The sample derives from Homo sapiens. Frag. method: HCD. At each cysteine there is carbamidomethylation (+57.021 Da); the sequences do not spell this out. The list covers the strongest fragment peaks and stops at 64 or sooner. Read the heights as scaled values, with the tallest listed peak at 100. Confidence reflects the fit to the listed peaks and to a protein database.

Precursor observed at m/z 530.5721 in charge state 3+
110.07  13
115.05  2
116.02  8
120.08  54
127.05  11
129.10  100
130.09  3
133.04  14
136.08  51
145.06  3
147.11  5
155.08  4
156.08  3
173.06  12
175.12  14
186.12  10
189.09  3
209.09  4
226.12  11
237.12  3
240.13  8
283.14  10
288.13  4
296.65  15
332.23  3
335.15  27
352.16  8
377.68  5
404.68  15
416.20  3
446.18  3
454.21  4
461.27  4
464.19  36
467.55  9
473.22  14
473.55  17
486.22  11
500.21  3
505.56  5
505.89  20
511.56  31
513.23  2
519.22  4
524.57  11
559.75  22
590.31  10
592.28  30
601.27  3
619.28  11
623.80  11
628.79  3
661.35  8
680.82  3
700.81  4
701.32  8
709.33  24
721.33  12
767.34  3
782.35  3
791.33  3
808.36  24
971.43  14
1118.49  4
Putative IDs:
1. GN(+0.98)GNKFYSEKECR - confident, 99%
Chemical formula: C66H100N20O24S | Theoretical neutral mass: 1588.6940 Da | Matched intensity: 64% | Bond coverage: 12 of 12
Explained peaks: {"120.08": "imm. F", "133.04": "imm. C(cam)", "136.08": "imm. Y", "145.06": "a2+", "173.06": "b2+", "175.12": "y1+", "288.13": "y4-NH3++", "296.65": "y4++", "335.15": "y2+", "352.16": "y5-H2O++", "404.68": "y6++", "446.18": "y3-H2O+", "454.21": "y10+++", "464.19": "y3+", "473.22": "y11+++", "473.55": "y11+++ iso1", "486.22": "y7++", "511.56": "y12+++", "524.57": "precursor-H2O+++", "559.75": "y8++", "592.28": "y4+", "601.27": "b6-H2O+", "619.28": "b6+", "623.80": "y9++", "680.82": "y10++", "700.81": "y11-NH3++", "709.33": "y11++", "721.33": "y5+", "782.35": "b7+", "791.33": "y6-NH3+", "808.36": "y6+", "971.43": "y7+", "1118.49": "y8+"}